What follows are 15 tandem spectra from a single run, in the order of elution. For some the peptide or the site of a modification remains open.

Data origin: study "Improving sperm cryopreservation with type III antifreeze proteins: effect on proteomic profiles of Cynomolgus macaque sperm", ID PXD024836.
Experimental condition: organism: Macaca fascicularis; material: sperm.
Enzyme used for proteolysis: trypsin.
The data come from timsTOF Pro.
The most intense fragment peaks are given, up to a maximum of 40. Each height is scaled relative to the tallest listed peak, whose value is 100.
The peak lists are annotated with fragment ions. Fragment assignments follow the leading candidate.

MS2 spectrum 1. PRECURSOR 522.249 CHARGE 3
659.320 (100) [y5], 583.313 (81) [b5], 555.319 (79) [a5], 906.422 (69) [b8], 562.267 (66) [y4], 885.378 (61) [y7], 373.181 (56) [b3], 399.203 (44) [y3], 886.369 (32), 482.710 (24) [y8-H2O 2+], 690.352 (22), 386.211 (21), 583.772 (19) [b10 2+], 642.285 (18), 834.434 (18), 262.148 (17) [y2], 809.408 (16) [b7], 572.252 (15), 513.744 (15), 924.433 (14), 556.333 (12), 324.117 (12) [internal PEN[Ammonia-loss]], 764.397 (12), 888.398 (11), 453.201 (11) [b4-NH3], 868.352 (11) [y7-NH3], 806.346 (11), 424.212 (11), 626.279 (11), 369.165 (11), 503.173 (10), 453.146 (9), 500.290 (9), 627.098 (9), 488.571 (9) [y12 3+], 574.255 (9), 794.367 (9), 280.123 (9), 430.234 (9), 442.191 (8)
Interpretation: TDRPLPEN[Ammonia-loss]PYHSR (fairly high)
Backbone bonds with an ion: 9 of 12; Order not shown by the fragments: D2-R3, P4-L5, S12-R13

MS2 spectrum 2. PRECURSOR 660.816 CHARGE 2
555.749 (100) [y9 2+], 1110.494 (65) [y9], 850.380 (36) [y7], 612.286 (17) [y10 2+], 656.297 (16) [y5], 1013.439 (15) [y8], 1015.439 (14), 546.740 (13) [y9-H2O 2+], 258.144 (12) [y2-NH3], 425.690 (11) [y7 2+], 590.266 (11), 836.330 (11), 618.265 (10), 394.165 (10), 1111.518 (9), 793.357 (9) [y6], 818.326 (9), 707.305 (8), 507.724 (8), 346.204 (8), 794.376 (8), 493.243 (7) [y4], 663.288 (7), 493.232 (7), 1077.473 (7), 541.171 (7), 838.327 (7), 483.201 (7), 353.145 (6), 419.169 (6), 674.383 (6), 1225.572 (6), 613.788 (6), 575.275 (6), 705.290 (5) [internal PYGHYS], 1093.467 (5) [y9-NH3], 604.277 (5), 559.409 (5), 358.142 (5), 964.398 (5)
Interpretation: PLPYGHYSMQK (high)
Backbone bonds with an ion: 7 of 10; Order not shown by the fragments: S8-K11

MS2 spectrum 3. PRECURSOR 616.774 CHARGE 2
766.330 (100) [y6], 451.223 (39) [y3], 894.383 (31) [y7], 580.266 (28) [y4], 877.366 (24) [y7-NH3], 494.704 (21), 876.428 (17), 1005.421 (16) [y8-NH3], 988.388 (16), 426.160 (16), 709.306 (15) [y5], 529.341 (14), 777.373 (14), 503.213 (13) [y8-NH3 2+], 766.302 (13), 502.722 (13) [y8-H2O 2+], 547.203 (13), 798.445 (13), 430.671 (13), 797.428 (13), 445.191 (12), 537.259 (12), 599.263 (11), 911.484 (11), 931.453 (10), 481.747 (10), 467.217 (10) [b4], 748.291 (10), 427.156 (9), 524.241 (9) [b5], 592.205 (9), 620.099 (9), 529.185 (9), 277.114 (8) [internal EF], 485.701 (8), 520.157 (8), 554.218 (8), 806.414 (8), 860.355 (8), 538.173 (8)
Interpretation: [Glu->pyro-Glu]-EVQQGEEFER (medium)

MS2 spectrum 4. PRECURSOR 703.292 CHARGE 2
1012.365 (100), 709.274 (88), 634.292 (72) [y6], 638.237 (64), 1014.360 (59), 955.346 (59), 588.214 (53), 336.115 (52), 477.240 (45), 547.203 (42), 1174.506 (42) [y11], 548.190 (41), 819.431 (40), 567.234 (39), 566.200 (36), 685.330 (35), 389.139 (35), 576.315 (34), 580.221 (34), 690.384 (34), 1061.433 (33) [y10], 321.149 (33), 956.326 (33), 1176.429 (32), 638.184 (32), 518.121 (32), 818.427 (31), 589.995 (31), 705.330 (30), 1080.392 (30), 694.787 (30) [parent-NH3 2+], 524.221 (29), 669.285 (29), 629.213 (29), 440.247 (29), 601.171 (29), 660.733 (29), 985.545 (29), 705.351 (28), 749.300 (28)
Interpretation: AC[Carbamidomethyl]IDS[Dehydrated]NEDGDLSK (very low); AC[Carbamidomethyl]ID[Dehydrated]SNEDGDLSK (very low); AC[Carbamidomethyl]IDSNE[Dehydrated]DGDLSK (very low)

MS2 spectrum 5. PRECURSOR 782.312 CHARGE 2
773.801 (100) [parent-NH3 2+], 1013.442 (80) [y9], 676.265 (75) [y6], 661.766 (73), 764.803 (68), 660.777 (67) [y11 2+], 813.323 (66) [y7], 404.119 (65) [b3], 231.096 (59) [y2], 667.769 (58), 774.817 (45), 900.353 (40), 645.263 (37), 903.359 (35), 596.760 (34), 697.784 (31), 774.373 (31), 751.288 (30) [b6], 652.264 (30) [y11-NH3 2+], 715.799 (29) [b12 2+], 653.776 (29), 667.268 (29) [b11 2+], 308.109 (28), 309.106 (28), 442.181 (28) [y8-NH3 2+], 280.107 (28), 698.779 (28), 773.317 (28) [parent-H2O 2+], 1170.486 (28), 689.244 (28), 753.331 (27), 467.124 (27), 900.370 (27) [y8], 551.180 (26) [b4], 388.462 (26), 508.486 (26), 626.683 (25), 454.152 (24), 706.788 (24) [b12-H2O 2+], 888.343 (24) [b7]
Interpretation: NEC[Carbamidomethyl]FLSHKDDSPD (high)
Backbone bonds with an ion: 8 of 12; Order not shown by the fragments: N1-E2, K8-S11

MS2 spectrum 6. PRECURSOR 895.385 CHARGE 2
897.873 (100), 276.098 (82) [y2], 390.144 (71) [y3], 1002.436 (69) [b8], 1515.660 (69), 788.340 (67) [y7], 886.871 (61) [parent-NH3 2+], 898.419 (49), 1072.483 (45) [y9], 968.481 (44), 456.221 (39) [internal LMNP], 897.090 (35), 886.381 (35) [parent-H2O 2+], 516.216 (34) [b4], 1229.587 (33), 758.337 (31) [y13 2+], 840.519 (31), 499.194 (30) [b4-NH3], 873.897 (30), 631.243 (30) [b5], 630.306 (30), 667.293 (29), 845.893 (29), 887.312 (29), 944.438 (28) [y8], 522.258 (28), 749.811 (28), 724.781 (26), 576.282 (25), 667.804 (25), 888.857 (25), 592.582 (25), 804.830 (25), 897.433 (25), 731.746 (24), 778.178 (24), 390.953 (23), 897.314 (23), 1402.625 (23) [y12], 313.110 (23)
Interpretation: C[Carbamidomethyl]NLQDSQRPGLMNPC[Carbamidomethyl] (high)
Backbone bonds with an ion: 9 of 14; Order not shown by the fragments: C1-N2, P9-M12, P14-C15

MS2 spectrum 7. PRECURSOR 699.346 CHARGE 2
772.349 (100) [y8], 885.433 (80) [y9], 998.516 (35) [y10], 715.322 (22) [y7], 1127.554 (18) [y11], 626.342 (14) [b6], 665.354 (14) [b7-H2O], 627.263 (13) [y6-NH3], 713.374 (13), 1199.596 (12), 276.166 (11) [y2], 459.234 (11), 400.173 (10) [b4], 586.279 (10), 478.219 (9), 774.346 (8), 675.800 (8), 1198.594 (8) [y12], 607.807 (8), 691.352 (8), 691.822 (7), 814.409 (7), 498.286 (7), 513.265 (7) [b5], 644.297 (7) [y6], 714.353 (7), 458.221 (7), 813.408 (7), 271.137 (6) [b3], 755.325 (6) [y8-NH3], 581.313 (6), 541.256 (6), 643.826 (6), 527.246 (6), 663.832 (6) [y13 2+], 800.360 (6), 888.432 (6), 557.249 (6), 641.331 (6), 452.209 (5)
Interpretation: AQAELLGAAD[Dehydrated]EATR (low); AQAELLGAADE[Dehydrated]ATR (very low); AQAELLGAADEAT[Dehydrated]R (very low)

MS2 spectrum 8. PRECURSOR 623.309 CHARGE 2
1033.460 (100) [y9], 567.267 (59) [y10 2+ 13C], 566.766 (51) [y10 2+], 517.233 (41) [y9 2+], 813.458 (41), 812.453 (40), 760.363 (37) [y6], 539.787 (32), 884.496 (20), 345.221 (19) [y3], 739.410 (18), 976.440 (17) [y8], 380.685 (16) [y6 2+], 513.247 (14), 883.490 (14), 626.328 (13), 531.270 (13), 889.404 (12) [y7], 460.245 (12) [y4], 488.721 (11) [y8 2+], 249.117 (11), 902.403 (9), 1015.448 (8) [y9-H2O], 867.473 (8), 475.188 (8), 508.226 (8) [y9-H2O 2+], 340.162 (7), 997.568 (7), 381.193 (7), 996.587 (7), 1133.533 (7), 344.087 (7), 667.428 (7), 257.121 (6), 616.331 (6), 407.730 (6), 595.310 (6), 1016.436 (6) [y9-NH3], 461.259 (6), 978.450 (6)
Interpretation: IVGSEHYDVAR (high)
Backbone bonds with an ion: 7 of 10; Order not shown by the fragments: H6-Y7, V9-R11

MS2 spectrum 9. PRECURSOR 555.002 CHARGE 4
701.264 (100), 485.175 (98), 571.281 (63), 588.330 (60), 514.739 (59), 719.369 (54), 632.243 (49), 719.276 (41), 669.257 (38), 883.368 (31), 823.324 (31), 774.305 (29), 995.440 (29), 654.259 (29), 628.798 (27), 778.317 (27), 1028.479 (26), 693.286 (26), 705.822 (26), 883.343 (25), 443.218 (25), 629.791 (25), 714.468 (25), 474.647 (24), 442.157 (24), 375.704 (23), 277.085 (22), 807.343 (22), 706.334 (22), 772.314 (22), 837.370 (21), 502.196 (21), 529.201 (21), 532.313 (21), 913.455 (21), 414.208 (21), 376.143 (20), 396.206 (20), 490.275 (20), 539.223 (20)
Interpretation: unidentified

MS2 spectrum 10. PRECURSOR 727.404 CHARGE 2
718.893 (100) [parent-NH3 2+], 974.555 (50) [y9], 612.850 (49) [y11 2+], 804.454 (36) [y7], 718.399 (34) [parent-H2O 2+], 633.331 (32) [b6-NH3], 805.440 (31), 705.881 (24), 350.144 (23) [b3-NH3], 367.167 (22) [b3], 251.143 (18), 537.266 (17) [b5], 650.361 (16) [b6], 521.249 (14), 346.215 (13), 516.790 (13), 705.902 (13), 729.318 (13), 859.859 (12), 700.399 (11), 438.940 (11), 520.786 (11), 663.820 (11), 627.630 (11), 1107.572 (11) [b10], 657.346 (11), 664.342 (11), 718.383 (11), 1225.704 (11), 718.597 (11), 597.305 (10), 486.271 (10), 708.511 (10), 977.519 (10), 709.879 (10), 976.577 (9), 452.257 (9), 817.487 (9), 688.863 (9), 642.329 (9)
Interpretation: QTHLGLPVFNTVK (medium)

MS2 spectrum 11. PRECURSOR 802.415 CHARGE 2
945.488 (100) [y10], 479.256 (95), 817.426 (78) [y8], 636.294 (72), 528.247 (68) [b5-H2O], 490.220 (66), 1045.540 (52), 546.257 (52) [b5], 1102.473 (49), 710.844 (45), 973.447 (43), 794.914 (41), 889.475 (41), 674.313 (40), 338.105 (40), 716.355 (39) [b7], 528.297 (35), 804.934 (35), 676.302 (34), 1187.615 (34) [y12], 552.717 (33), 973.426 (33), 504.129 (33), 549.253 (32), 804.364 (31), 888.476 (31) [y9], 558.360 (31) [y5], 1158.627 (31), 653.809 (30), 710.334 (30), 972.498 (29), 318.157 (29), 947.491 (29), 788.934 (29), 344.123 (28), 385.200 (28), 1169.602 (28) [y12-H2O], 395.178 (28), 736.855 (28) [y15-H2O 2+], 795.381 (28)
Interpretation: IAMTELGAGSDLQGIK (fairly high)
Backbone bonds with an ion: 6 of 15; Order not shown by the fragments: I1-T4, G9-D11, L12-K16

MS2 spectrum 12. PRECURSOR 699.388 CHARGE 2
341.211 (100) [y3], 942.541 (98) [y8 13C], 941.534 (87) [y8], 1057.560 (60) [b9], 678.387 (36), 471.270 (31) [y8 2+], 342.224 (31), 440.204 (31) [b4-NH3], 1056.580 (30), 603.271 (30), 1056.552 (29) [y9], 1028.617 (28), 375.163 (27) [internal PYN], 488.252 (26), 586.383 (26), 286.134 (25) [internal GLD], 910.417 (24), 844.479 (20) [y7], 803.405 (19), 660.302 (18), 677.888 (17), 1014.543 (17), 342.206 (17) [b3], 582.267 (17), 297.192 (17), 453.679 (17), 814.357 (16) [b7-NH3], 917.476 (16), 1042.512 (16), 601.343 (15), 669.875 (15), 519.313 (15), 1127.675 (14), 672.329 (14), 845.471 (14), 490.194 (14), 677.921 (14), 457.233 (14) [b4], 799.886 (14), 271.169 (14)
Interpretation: K[Carbamyl]GLDPYNILPPK (low)

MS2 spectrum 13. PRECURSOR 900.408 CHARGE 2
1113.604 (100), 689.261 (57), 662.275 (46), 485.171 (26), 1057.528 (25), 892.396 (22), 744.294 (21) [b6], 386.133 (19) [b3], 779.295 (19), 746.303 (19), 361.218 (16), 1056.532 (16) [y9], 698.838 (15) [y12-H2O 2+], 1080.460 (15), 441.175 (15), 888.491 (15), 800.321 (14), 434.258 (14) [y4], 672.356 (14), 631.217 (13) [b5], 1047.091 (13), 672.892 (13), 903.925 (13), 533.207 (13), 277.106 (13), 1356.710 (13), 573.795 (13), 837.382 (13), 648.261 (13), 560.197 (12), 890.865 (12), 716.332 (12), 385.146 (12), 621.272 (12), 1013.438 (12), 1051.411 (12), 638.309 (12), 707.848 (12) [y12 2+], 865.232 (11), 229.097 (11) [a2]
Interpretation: C[Pyro-carbamidomethyl]LEMNLQDHIESISK (low)

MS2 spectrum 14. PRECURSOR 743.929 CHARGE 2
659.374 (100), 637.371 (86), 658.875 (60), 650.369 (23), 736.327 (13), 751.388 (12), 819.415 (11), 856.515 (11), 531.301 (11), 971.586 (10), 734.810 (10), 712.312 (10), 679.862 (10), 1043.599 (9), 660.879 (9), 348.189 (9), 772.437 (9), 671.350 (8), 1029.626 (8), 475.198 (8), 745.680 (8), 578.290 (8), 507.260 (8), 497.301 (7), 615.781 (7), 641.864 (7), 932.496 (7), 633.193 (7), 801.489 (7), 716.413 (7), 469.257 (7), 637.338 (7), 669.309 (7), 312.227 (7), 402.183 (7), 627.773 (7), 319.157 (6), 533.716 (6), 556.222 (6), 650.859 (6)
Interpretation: none found

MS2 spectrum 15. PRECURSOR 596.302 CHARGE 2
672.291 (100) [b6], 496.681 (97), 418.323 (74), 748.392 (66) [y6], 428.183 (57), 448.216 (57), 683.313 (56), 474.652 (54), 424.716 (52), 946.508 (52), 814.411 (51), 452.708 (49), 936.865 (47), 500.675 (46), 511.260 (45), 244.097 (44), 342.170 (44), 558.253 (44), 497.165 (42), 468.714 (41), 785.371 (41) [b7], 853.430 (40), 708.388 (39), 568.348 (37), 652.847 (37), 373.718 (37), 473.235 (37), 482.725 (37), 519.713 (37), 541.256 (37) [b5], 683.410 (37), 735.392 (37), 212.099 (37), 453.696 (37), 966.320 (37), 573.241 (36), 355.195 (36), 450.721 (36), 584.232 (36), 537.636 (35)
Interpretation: LNTDPMLLQF (low)